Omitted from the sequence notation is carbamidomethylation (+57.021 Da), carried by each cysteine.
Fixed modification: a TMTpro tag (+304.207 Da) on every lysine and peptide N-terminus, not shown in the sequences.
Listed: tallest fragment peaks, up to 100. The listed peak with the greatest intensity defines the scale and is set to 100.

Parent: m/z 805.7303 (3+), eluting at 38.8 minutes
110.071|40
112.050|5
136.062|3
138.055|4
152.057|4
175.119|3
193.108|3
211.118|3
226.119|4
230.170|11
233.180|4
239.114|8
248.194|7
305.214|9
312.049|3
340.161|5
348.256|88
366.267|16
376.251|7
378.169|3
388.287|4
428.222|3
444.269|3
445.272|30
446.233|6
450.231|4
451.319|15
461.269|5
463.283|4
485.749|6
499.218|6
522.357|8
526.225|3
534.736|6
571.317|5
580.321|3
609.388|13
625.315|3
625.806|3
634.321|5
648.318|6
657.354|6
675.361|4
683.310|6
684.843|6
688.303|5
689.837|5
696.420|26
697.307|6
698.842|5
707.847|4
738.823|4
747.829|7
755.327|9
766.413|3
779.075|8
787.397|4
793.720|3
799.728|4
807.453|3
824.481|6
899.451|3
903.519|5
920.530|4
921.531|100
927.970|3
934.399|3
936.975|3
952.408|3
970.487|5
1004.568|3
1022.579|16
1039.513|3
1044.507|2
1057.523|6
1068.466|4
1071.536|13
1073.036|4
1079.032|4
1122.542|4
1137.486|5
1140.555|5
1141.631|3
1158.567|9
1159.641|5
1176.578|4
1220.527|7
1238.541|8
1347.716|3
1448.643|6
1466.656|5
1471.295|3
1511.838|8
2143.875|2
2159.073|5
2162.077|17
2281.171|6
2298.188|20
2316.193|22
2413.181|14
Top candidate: AS(+79.97)PDQNASTHTPQSSAK - 0.99
Modifications: phosphorylation on S2 | Monoisotopic mass: 2414.1724 Da | Bonds covered: 12 of 16 | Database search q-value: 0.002 | Precursor neutral mass: 2414.169 Da | Stretches of unproven order: P3-D4, Q5-A7, S8-T9
Ion assignments: 451.319 y1, 522.357 y2, 609.388 y3, 696.420 y4, 824.481 y5, 921.531 y6, 461.269 y6 2+, 1022.579 y7, 1159.641 y8, 580.321 y8 2+, 1347.716 y10, 936.975 y15 2+, 376.251 b1, 755.327 b4, 1068.466 b7, 697.307 b10 2+, 747.829 b11 2+, 807.453 y5-NH3, 903.519 y6-H2O, 1004.568 y7-H2O, 1141.631 y8-H2O, 571.317 y8-H2O 2+, 927.970 y15-H2O 2+, 445.272 b2-H3PO4, 657.354 b4-H3PO4, 899.451 b6-H3PO4, 970.487 b7-H3PO4, 1057.523 b8-H3PO4, 1137.486 b8-H2O, 1158.567 b9-H3PO4, 1238.541 b9-H2O, 648.318 b10-H3PO4 2+, 688.303 b10-H2O 2+, 698.842 b11-H3PO4 2+, 738.823 b11-H2O 2+, 348.256 a1, 799.728 precursor-H2O 3+, 211.118 int. TH-CO, 226.119 int. PQ, 239.114 int. TH, 340.161 int. THT, 526.225 int. PDQNA, 110.071 imm. H, 305.214 whole tag

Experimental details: Sample organism: Rattus norvegicus. Experimental condition: material: hippocampus; time: aged (70 weeks old at start); extract: phosphopeptide enrichment; tmt mix: ethanol gavage and water gavage rats; fraction: 5. Enzymatic digestion was performed using trypsin. Mass spectrometer used: Q Exactive HF.